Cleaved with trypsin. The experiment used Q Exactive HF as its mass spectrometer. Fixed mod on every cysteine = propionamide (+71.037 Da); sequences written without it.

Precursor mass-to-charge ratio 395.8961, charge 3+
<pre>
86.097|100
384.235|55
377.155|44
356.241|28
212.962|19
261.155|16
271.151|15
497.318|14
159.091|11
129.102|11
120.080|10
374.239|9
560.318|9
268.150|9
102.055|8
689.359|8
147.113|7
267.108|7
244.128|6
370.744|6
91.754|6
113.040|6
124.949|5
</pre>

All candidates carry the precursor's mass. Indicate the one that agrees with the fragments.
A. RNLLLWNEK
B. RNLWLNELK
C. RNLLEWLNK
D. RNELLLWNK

It's C: RNLLEWLNK. Matched b and y fragment ions: 5 for A, 3 for B, 8 for C and 4 for D.

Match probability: 0.99
Identified fragments:
imm(L/I)	86.097
imm(E)	102.055
y(1)-H2O	129.102
y(1)	147.113
imm(W)	159.091
y(2)-NH3	244.128
y(2)	261.155
b(2)	271.151
a(3)	356.241
y(3)	374.239
b(3)	384.235
b(4)	497.318
y(4)	560.318
y(5)	689.359